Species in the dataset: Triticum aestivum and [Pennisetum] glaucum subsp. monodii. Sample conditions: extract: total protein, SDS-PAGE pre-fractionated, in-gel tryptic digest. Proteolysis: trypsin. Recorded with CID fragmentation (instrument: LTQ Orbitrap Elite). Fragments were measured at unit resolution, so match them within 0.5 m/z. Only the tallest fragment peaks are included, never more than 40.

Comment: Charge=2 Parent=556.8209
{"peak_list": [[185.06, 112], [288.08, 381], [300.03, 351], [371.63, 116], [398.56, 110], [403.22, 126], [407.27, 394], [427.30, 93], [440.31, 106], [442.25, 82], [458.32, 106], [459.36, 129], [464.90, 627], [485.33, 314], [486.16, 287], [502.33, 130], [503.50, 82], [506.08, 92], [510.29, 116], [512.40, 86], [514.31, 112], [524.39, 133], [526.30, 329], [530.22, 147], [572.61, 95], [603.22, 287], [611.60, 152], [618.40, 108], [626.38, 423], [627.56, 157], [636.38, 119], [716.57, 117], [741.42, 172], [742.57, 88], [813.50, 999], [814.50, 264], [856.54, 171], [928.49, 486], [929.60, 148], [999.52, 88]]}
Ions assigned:
y2 288.08
y3 403.22
y4 502.33
y5 603.22
y6 716.57
y7 813.50
y7(2+) 407.27
y8 928.49
y8(2+) 464.90
y9 999.52
b2 185.06
b3 300.03
b5 510.29
y7 M+1 814.50
y8 M+1 929.60
Matches:
#1 LADPLTVDLR - 99%
Molecular formula: C49H85N13O16 | Monoisotopic mass: 1111.6237 Da | Observed mass: 1111.627 Da